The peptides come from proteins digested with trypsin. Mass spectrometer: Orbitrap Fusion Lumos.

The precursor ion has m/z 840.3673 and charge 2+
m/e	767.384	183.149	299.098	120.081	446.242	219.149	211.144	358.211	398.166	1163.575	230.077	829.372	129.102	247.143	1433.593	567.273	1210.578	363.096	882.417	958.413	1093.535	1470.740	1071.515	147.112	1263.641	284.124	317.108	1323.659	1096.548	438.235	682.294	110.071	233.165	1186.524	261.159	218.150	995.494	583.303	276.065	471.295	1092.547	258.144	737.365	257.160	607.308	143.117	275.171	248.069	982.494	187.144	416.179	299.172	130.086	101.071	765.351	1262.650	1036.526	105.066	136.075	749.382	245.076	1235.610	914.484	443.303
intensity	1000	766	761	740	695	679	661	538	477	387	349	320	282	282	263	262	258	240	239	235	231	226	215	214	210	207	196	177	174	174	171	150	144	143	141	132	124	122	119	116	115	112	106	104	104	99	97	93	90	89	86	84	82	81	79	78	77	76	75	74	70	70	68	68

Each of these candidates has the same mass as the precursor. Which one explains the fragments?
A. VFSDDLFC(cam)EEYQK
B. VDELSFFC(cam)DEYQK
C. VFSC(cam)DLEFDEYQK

Option C: VFSC(cam)DLEFDEYQK.

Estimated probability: 0.99
What each peak is: 101.071 [immonium Q], 120.081 [immonium F], 129.102 [y1-H2O], 130.086 [y1-NH3], 136.075 [immonium Y], 147.112 [y1], 219.149 [a2], 247.143 [b2], 257.160 [y2-H2O], 258.144 [y2-NH3], 275.171 [y2], 363.096 [internal SC(cam)D], 438.235 [y3], 567.273 [y4], 829.372 [y6], 958.413 [y7], 1186.524 [y9], 1433.593 [y11]